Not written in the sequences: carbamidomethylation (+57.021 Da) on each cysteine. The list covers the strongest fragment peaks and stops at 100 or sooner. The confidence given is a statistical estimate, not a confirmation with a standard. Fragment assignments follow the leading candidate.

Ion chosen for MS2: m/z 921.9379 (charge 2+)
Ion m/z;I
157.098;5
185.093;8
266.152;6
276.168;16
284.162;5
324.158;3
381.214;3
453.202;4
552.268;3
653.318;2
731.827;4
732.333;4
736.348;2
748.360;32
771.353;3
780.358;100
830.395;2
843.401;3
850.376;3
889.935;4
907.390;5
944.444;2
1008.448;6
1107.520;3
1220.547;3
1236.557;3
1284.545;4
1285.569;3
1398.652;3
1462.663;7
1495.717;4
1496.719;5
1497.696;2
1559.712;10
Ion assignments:
- 157.098: a2
- 185.093: b2
- 266.152: b3-H2O
- 276.168: y2
- 284.162: b3
- 324.158: internal PPE
- 381.214: b4
- 453.202: internal PPEE
- 552.268: internal PPEEV
- 653.318: internal PPEEVT
- 731.827: y13++
- 732.333: y13++ isotope
- 736.348: b7
- 748.360: y14-CH4SO++
- 771.353: y14-H2O++
- 780.358: y14++
- 843.401: y8-CH4SO
- 850.376: y7
- 889.935: precursor-CH4SO++
- 907.390: y8
- 944.444: y9-CH4SO
- 1008.448: y9
- 1107.520: y10
- 1236.557: y11
- 1398.652: y13-CH4SO
- 1462.663: y13
- 1495.717: y14-CH4SO
- 1496.719: y14-CH4SO isotope
- 1559.712: y14
Proposed sequence: SPVPPEEVTGPSQM[Oxidation]DTR
Confidence in the match: 99%
Modified residues: oxidation on M14
Calculated mass: 1841.8465 Da
Mass error: +8.0 ppm
Explained intensity: 95%
Backbone bonds with an ion: 9 of 16
Order not shown by the fragments: S1-P2, P5-E6, P11-D15, T16-R17

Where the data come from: The biological material was derived from Homo sapiens. Fragmentation mode: HCD.